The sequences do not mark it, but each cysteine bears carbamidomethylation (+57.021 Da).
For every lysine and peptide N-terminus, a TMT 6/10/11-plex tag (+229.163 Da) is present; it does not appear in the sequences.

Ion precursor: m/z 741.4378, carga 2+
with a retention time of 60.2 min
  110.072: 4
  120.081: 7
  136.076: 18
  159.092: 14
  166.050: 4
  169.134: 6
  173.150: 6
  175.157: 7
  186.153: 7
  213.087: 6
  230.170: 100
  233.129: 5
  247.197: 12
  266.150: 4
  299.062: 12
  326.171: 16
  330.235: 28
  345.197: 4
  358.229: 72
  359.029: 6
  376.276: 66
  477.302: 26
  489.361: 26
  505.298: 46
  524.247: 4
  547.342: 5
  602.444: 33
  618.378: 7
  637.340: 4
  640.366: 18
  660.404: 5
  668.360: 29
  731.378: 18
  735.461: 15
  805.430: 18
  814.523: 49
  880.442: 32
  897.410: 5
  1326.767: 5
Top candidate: QFYPDLIK
Match confidence: 0.99
Close rivals: none close
Calculated monoisotopic mass: 1480.8695 Da | Mass error: -5.7 ppm | Share of listed intensity explained: 76% | Backbone bonds with an ion: 6 of 7 | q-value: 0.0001 | Protein: Methanethiol oxidase (selenbp1, Q6PHD9) | Residues: 397-404 | Organism: Danio rerio | Observed mass: 1480.861 Da
Explained peaks:
imm(F) 120.081
imm(Y) 136.076
int PD 213.087
intact tag 230.170
int PDL 326.171
a1 330.235
b1 358.229
y1 376.276
a2 477.302
y2 489.361
b2 505.298
y3 602.444
a3 640.366
b3 668.360
y5 814.523
b5 880.442

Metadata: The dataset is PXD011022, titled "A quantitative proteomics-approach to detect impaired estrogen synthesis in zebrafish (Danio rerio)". The sample was taken from Danio rerio. Digestion protease: trypsin. Acquired on Q Exactive.